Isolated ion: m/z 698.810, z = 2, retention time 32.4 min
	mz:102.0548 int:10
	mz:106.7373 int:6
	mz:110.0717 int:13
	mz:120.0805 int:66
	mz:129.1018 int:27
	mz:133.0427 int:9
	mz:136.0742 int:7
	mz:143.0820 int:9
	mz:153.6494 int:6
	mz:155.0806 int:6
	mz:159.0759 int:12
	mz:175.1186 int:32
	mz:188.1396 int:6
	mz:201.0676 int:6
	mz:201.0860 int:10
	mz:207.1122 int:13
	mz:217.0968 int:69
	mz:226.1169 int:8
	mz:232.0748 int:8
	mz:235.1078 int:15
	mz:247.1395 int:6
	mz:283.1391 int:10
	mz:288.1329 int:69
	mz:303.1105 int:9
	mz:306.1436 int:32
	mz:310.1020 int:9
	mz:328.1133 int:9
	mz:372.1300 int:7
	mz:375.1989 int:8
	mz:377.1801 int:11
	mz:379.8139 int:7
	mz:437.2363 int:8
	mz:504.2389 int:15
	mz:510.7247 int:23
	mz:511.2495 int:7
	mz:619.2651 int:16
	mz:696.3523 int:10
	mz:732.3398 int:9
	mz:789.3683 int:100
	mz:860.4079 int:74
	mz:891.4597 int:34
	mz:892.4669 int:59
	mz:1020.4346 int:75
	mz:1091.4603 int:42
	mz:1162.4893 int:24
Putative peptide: FSAAC(cam)AGLDEAER
Estimated probability: 99%
Modified residues: carbamidomethylation on C5; Chemical formula: C57H89N17O22S; Share of listed intensity explained: 73%; Organism: Toxoplasma gondii; Neutral mass: 1395.605 Da; Stretches of unproven order: F1-S2, A11-E12
Explained peaks: immonium E = 102.05, immonium F = 120.08, immonium C(cam) = 133.04, AA internal = 143.08, SA internal = 159.08, y1 = 175.12, EA internal = 201.09, a2 = 207.11, b2-H2O = 217.10, AC(cam) internal = 232.07, b2 = 235.11, b3-H2O = 288.13, AAC(cam) internal = 303.11, b3 = 306.14, y3 = 375.20, b4 = 377.18, y4 = 504.24, y9^2 = 510.72, y5 = 619.27, y6 = 732.34, y7 = 789.37, y8 = 860.41, y9 = 1020.43, y10 = 1091.46

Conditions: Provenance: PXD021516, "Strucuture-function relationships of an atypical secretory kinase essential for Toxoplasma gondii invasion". The sample material stems from Toxoplasma gondii GT1. Digestion protease: trypsin. The mass spectrometer used for acquisition was Q Exactive Plus.